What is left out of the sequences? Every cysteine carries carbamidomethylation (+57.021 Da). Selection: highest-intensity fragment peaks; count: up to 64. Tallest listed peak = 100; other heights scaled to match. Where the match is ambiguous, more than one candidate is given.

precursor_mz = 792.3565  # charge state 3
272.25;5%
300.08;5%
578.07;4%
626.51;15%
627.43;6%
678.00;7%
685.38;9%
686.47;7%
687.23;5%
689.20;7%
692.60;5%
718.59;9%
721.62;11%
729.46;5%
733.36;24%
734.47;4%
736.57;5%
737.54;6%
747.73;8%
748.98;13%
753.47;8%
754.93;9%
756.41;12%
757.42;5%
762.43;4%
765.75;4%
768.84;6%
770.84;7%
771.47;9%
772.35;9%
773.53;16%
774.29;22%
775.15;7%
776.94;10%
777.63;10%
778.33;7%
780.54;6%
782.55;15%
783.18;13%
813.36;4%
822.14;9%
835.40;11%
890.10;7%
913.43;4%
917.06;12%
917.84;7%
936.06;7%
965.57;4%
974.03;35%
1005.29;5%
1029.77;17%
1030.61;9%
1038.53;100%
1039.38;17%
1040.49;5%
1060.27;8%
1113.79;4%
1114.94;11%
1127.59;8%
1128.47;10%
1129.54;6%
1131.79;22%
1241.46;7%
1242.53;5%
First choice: IWENYVEGHDEGNVTQENNK (0.99)
Modified residues: none
Error: +0.6 ppm
Backbone bonds with an ion: 9 of 19
Protein: Ribonuclease (KP509_26G032900, A0A8T2RM75)
Taxon: Ceratopteris richardii
Neutral mass: 2374.048 Da
Matched peaks:
733.36,y6
721.62,y13++
835.40,y15++ +VE
917.06,y16++ +Y
974.03,y17++ +N
1038.53,y18++ +E
1131.79,y19++ +W
754.93,y19+++
300.08,b2 +IW
1128.47,b9
822.14,b14++
1114.94,b19++
776.94,y14-H2O++
689.20,b5-NH3
734.47,y6 isotope
1129.54,b9 isotope

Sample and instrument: The sample was sourced from Ceratopteris richardii. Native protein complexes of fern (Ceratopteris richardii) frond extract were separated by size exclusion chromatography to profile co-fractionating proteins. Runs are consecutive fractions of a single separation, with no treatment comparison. Conditions of this sample: run type: fraction series; material: frond extract; extract: native extract, size exclusion chromatography. The digest was prepared with trypsin. Acquisition instrument: Orbitrap Fusion. MS2 resolution: low (0.5 m/z tolerance).